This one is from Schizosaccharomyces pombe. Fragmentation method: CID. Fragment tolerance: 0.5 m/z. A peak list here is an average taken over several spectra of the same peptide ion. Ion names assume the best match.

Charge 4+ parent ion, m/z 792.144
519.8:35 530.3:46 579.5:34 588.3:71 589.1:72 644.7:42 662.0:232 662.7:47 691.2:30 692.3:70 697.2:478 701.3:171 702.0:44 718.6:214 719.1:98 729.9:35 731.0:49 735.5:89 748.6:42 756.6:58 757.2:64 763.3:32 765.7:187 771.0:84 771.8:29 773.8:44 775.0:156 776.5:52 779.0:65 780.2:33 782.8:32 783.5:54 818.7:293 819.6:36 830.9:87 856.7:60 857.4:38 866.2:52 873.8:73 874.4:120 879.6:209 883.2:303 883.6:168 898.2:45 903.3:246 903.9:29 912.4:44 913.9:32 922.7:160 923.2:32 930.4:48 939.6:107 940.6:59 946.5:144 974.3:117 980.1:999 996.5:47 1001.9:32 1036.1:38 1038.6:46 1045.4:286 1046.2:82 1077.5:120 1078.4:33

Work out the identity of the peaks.
1038.6 [y9], 662.0 [y11²⁺], 718.6 [y12²⁺], 775.0 [y13²⁺], 818.7 [y14²⁺], 883.2 [y15²⁺], 939.6 [y16²⁺], 1045.4 [y18²⁺], 697.2 [y18³⁺], 735.5 [y19³⁺], 879.6 [y22³⁺], 903.3 [y23³⁺], 946.5 [y24³⁺], 980.1 [y25³⁺], 530.3 [b5], 1077.5 [b9], 701.3 [b12²⁺], 922.7 [b16²⁺], 1078.4 [b9 M+1]

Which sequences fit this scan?
1) DITEAFREDPNLESILFHPFFTNGVEK 99%

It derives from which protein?
6-phosphogluconate dehydrogenase, decarboxylating (SPBC660.16, P78812), residues 377 to 403.